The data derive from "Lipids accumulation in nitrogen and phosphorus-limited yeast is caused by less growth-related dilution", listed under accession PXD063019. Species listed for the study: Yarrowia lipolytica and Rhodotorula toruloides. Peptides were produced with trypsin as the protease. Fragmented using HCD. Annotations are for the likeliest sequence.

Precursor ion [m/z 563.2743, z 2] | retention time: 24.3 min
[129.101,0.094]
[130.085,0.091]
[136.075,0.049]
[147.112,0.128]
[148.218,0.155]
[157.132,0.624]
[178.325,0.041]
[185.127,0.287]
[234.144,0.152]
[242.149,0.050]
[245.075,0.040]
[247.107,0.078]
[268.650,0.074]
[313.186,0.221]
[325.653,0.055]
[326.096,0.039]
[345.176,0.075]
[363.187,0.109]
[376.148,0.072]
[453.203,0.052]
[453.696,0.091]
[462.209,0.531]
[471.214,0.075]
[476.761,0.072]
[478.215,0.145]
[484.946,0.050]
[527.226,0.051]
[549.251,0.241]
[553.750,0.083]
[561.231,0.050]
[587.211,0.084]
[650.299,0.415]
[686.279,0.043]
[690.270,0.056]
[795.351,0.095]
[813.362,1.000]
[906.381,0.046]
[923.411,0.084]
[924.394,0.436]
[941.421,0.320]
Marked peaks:
147.11: y1 +K
234.14: y2 +S
363.19: y3 +E
478.22: y4 +D
549.25: y5 +A
650.30: y6 +T
325.65: y6²⁺
813.36: y7 +Y
941.42: y8 +Q
471.21: y8²⁺
185.13: b2 +AL
313.19: b3 +Q
129.10: y1-H2O
130.09: y1-NH3
345.18: y3-H2O
795.35: y7-H2O
923.41: y8-H2O
924.39: y8-NH3
462.21: y8-H2O²⁺
157.13: a2
242.15: LQ internal
245.08: DE internal
136.08: immonium Y
First choice: ALQYTADESK (99%)
Mods: none
Error: -0.8 ppm
Matched intensity: 82%
Bond coverage: 8 of 9
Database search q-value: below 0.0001
Neutral mass: 1124.534 Da
Cleavage: one end was not made by the enzyme